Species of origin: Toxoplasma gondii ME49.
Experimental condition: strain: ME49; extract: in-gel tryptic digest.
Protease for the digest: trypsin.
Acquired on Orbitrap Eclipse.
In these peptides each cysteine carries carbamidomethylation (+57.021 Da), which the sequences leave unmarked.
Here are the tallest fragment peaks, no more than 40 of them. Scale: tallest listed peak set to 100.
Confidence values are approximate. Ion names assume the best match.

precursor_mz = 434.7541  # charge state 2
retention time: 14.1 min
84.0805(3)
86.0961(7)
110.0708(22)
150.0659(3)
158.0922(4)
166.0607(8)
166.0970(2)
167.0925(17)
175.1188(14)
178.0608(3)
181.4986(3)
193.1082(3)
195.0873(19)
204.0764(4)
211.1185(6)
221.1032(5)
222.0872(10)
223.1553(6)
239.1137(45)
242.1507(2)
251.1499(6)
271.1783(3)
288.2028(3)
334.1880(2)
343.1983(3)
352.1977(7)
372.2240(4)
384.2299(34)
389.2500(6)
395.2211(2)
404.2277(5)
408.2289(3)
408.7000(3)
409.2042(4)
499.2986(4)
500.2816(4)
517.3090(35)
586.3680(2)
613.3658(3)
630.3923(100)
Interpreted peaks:
- 175.1188: y(1)
- 288.2028: y(2)
- 389.2500: y(3)
- 517.3090: y(4)
- 630.3923: y(5)
- 384.2299: y(6)++
- 239.1137: b(2)
- 352.1977: b(3)
- 158.0922: y(1)-NH3
- 271.1783: y(2)-NH3
- 372.2240: y(3)-NH3
- 499.2986: y(4)-H2O
- 500.2816: y(4)-NH3
- 613.3658: y(5)-NH3
- 221.1032: b(2)-H2O
- 334.1880: b(3)-H2O
- 211.1185: a(2)
- 223.1553: int(HL-CO)
- 242.1507: int(LQ)
- 251.1499: int(HL)
- 343.1983: int(LQT)
- 86.0961: imm(L/I)
- 110.0708: imm(H)
Ranking:
1. THLQTLR [99%]
Precursor mass error: +1.1 ppm | Matched intensity: 77% | Backbone bonds with an ion: 6 of 6 | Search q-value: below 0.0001